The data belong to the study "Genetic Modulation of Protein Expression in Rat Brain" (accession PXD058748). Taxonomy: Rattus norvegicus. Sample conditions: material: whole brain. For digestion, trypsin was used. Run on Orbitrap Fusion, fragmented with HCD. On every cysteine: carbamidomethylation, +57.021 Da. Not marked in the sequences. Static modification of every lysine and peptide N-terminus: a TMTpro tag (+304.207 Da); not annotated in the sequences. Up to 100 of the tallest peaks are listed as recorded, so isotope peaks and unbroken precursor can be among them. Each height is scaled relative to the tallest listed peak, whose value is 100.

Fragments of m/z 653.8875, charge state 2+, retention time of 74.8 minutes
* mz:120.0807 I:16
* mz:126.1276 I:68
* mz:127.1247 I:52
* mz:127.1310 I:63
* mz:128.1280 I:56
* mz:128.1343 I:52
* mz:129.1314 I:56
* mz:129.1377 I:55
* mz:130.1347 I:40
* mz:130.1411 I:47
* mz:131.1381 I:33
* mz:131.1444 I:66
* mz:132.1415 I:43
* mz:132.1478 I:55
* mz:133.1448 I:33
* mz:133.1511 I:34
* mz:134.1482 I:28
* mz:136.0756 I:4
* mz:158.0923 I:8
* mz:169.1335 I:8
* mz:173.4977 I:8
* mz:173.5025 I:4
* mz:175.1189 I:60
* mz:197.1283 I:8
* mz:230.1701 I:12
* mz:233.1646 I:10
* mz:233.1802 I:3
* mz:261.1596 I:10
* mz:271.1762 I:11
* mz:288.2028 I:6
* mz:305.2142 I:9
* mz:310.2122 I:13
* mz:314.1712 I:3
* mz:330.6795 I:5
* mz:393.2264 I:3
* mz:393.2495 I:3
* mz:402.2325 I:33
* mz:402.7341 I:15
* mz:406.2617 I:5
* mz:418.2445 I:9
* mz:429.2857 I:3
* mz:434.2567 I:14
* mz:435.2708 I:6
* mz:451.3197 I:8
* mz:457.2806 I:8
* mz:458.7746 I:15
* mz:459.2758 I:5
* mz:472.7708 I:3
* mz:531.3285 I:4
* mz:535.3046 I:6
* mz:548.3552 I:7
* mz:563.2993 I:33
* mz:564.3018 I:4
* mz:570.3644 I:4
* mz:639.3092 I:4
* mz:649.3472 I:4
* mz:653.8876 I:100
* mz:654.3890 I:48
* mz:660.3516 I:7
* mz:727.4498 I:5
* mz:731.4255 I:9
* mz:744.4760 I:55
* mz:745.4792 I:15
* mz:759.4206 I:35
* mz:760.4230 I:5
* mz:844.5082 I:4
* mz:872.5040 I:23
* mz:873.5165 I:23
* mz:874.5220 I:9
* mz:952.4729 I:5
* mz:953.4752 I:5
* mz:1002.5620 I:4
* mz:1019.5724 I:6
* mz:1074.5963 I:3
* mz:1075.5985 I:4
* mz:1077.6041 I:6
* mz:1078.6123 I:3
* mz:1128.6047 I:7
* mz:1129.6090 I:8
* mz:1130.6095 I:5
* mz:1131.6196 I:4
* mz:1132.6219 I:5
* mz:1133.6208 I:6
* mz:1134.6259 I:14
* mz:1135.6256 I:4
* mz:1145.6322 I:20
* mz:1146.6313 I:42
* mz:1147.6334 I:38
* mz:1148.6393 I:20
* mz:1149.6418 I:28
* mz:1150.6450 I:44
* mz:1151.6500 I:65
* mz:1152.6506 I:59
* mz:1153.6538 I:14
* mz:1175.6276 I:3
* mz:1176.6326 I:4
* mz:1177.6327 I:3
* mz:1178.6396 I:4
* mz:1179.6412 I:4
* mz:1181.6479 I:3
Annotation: {"175.1189": "y1", "288.2028": "y2", "435.2708": "y3", "548.3552": "y4", "744.4760": "y6", "873.5165": "y7", "434.2567": "b1", "563.2993": "b2", "660.3516": "b3", "759.4206": "b4", "872.5040": "b5", "1019.5724": "b6", "158.0923": "y1-17", "271.1762": "y2-17", "418.2445": "y3-17", "531.3285": "y4-17", "727.4498": "y6-17", "406.2617": "a1", "535.3046": "a2", "731.4255": "a4", "844.5082": "a5", "653.8876": "p^2+", "310.2122": "internal PVL", "457.2806": "internal PVLF", "570.3644": "internal PVLFL", "120.0807": "immonium F", "305.2142": "whole tag", "126.1276": "reporter ion", "127.1247": "reporter ion", "127.1310": "reporter ion", "128.1280": "reporter ion", "128.1343": "reporter ion", "129.1314": "reporter ion", "129.1377": "reporter ion", "130.1347": "reporter ion", "130.1411": "reporter ion", "131.1381": "reporter ion", "131.1444": "reporter ion", "132.1415": "reporter ion", "132.1478": "reporter ion", "133.1448": "reporter ion", "133.1511": "reporter ion", "134.1482": "reporter ion", "564.3018": "b2 13C", "654.3890": "p^2+ 13C", "745.4792": "y6 13C", "760.4230": "b4 13C", "874.5220": "y7 13C"}
Assignment: EEPVLFLR [firm]
Elemental formula: C55[13C]7H100N12[15N]2O16
Mass error: -1.0 ppm
Matched intensity: 69%
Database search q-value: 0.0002